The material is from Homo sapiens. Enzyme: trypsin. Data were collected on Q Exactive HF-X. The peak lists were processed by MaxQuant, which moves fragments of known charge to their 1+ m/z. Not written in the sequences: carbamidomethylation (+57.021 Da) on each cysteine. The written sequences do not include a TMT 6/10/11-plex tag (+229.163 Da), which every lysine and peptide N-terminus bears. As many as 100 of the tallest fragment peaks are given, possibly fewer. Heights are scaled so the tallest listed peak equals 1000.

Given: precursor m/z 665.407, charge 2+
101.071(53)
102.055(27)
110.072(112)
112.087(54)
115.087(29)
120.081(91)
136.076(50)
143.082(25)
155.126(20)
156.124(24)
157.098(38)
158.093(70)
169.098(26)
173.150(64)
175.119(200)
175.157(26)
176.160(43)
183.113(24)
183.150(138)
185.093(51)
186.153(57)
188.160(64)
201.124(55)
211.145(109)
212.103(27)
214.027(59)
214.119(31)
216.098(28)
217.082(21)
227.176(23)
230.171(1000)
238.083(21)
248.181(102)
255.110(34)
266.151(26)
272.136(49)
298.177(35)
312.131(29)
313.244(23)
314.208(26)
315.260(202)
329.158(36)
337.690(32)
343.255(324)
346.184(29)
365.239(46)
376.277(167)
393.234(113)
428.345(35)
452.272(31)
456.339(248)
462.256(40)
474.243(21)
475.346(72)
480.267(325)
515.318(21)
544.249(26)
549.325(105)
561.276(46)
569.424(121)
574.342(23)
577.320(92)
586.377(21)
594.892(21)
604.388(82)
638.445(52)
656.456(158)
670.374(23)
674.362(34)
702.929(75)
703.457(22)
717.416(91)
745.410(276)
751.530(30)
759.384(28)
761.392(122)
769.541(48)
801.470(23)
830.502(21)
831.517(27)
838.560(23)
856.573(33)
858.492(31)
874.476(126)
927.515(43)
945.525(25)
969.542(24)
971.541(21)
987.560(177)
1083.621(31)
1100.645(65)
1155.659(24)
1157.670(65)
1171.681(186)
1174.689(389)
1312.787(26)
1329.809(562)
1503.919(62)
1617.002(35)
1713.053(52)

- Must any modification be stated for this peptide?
  No.

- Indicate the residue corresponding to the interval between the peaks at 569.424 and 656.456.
  A difference of 87.032 is observed; it matches serine (S), residue mass 87.032.

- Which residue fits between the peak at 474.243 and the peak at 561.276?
  The spacing comes out at 87.033. That corresponds to serine (S), residue mass 87.032.

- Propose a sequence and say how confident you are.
  LLISLSQGNR [99%]

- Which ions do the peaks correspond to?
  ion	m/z
immonium Q	101.07
immonium R-NH3	112.09
y1-NH3	158.09
y1	175.12
cleaved tag	230.17
y2-NH3	272.14
int LIS	314.21
a1	315.26
y3-NH3	329.16
b1	343.26
y3	346.18
a2	428.35
b2	456.34
y4	474.24
y5-NH3	544.25
y5	561.28
b3	569.42
b4-H2O	638.45
b4	656.46
y6	674.36
b5-H2O	751.53
y7	761.39
b5	769.54
b6-H2O	838.56
b6	856.57
y8	874.48
y9-H2O	969.54
y9	987.56
prec	1329.81

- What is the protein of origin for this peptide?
  Annexin A11 (ANXA11, P50995), residues 337 to 346.

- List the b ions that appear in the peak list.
  b1, b2, b3, b4, b5 and b6.